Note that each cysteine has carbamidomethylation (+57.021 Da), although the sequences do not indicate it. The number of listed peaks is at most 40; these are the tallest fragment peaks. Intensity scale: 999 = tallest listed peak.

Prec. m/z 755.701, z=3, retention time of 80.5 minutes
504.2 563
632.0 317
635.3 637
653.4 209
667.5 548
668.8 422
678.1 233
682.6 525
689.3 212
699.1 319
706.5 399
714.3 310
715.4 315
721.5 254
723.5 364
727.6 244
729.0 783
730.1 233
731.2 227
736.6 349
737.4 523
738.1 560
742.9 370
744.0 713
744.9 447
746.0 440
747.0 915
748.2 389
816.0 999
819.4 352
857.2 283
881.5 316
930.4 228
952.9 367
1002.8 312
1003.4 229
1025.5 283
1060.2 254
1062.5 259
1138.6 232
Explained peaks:
504.2,y4+
635.3,y5+ +M
819.4,y7+ +AL
952.9,y18++
632.0,b12++
667.5,b13++ +A
816.0,b16++ +LAL
881.5,b17++ +M
1002.8,b19++ or y19++
Suggested sequence: FLTPNEDGVSMAALALMNQDK
Estimated probability: 0.90
Chemical formula: C97H157N25O33S2
Theoretical neutral mass: 2264.0817 Da
Matched intensity: 28%
Cleavages seen: 6 of 20
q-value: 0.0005

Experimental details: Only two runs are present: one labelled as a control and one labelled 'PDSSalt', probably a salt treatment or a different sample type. Protein digestion was performed with trypsin. The peptide ions were fragmented by CID. Fragment m/z values are accurate only to about 0.5.